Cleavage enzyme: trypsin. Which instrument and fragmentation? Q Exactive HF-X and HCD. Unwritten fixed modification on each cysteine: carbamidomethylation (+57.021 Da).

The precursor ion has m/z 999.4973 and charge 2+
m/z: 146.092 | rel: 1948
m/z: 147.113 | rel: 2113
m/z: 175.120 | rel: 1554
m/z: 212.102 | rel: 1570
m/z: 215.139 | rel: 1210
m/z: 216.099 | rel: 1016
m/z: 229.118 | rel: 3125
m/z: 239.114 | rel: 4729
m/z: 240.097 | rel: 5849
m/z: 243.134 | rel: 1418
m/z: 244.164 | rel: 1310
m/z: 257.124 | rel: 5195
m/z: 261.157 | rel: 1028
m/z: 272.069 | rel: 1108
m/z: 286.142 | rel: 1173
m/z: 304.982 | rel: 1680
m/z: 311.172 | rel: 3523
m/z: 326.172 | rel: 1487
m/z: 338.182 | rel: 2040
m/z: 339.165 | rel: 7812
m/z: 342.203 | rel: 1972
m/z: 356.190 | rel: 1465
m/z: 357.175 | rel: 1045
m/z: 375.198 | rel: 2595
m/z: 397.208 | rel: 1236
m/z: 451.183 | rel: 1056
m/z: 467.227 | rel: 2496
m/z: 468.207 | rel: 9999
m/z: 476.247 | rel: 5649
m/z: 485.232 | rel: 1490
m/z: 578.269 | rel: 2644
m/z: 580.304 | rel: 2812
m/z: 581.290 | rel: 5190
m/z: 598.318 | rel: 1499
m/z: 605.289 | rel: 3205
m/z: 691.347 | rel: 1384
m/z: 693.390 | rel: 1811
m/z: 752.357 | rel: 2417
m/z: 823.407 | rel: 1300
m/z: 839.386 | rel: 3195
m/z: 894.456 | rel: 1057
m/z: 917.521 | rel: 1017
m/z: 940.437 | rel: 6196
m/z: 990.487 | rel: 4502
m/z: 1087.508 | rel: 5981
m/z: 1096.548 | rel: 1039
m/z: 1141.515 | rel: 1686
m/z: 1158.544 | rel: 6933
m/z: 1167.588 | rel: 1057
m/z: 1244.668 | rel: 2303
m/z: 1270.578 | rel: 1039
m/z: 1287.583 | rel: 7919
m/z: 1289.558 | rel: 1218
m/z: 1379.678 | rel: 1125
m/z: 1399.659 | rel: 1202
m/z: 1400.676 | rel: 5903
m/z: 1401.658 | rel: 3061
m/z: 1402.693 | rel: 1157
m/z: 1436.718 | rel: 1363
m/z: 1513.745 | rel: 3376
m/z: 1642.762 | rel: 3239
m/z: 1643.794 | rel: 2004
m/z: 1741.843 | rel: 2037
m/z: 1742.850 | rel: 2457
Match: QQVELLEAFTSFETNNK
Certainty: 0.99
Modified residues: none; Chemical formula: C88H136N22O31; Precursor mass error: +2.9 ppm; Share of listed intensity explained: 75%; Backbone bonds with an ion: 15 of 16; Precursor neutral mass: 1996.980 Da
What each peak is:
468.207 b4-NH3
1287.583 y11
339.165 b3-NH3
1158.544 y10
940.437 y8
1087.508 y9
1400.676 y12
240.097 b2-NH3
476.247 y4
257.124 b2
581.290 b5-NH3
239.114 b2-H2O
990.487 prec-H2O^2
1513.745 y13
605.289 y5
839.386 y7
229.118 internal-VE
580.304 b5-H2O
375.198 y3
467.227 b4-H2O
1742.850 y15 isotope
752.357 y6
147.113 y1
338.182 b3-H2O
1741.843 y15
342.203 internal-VEL
693.390 b6-H2O
1141.515 y10-NH3
598.318 b5
485.232 b4
356.190 b3
243.134 internal-EL
215.139 internal-EL-CO
894.456 b8-NH3
357.175 internal-QVE
261.157 y2
216.099 internal-TN